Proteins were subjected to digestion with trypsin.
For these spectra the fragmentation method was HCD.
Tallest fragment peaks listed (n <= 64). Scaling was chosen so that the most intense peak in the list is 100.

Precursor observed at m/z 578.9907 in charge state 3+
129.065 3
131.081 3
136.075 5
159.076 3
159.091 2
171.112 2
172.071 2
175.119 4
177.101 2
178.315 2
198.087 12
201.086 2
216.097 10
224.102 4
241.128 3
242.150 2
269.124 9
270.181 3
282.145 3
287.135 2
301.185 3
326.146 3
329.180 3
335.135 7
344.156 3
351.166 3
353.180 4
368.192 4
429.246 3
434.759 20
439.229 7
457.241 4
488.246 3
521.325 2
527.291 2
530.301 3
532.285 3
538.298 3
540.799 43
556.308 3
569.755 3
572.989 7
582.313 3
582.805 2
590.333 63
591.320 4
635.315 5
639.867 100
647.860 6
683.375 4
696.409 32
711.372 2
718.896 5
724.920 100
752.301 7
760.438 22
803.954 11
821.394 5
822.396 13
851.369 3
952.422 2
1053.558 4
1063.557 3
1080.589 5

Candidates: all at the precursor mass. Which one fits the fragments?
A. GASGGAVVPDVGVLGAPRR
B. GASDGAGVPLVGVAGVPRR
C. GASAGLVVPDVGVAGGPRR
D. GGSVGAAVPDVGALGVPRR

Candidate C, GASAGLVVPDVGVAGGPRR. Per candidate, the matched b and y ions number 5 for A, 6 for B, 16 for C and 1 for D.

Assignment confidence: 99%
Assigned peaks: b2 (129.07); int(AS-28) (131.08); int(AS) (159.08); int(GL) (171.11); y1 (175.12); b3-18 (198.09); b3 (216.10); int(AGL) (242.15); b4-18 (269.12); int(GLV) (270.18); b4 (287.14); b5-18 (326.15); int(SAGL) (329.18); b5 (344.16); a6 (429.25); y9(2+) (434.76); b6-18 (439.23); b6 (457.24); y11-17(2+) (532.29); b7-18 (538.30); y11(2+) (540.80); b7 (556.31); p-18(3+) (572.99); y12(2+) (590.33); y13(2+) (639.87); y14(2+) (696.41); y15(2+) (724.92); y16(2+) (760.44); y17(2+) (803.95); y11-17 (1063.56); y11 (1080.59)